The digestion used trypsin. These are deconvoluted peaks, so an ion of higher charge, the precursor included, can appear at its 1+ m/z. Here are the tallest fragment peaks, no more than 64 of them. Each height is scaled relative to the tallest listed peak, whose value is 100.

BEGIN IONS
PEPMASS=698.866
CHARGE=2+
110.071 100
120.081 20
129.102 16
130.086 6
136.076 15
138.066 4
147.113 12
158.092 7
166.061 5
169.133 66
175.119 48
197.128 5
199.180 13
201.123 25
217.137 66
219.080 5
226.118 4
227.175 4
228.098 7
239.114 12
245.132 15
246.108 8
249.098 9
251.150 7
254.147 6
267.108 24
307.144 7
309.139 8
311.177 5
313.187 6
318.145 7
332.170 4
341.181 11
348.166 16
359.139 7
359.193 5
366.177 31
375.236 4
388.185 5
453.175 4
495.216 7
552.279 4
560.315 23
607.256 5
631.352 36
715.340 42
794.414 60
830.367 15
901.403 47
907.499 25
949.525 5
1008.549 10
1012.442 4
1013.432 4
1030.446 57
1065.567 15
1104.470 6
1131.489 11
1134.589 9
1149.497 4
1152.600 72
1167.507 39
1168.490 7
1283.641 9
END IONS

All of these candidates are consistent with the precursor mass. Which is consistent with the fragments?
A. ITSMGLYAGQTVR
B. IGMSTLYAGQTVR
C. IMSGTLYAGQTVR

C. b and y ions that find a matching peak: 7 for A, 8 for B and 11 for C.

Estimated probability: 0.99
Peak assignments:
mz,ion
136.08,Imm-Y
158.09,y1-NH3
175.12,y1
217.14,a2
228.10,int(SGT-H2O)
245.13,b2
246.11,int(SGT)
359.19,int(SGTL)
375.24,y3
560.32,y5
631.35,y6
794.41,y7
907.50,y8
1008.55,y9
1065.57,y10
1134.59,y11-H2O
1152.60,y11
1283.64,y12